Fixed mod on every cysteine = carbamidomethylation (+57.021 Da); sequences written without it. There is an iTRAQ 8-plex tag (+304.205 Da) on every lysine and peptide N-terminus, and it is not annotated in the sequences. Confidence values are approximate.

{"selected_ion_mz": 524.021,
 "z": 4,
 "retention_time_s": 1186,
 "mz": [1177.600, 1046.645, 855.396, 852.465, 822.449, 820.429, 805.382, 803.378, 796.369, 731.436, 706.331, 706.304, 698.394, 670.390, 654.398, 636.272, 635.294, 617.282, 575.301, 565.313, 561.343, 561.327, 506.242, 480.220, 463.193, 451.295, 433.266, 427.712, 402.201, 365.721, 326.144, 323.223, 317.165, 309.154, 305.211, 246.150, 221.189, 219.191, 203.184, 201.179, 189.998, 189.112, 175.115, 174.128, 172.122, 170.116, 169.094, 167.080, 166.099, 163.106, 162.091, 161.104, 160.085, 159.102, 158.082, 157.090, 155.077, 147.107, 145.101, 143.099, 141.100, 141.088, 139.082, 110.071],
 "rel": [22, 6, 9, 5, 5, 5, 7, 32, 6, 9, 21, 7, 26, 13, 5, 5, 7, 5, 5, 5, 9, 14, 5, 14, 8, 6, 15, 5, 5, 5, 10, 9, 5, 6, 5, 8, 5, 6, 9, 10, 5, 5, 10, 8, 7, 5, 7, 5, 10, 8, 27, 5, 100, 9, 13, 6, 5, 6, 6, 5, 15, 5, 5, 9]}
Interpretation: QQHPGPGGNIPAEMEAR (prob. 0.90)
Mods: only the fixed ones
Share of listed intensity explained: 29%
Bonds covered: 9 of 16
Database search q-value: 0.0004
Source protein: AHNAK nucleoprotein 2 (Ahnak2, A0A7N9VR94)
Protein's organism: Mus musculus
Neutral mass: 2092.055 Da
What each peak is:
ion	m/z
immonium H	110.071
b1	433.266
int(PGPGGN)	480.220
y4	506.242
b2	561.327
y5-H2O	617.282
y5	635.294
a3	670.390
b3	698.394
y6	706.331
y7	803.378
b5	852.465
b9	1177.600

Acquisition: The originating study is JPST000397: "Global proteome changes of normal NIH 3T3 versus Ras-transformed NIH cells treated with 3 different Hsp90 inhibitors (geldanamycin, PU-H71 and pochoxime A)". The biological material was derived from Mus musculus. Conditions of this sample: material: cultured fibroblast cells; time: 24 h treatment; medium: DMEM with 10% fetal bovine serum; mixed in run: normal NIH-3T3 and Ras-transformed NIH-3T3 cells treated with vehicle (DMSO), geldanamycin, PU-H71 or pochoxime A. The peptides come from proteins digested with trypsin. For these measurements the instrument was TripleTOF 5600.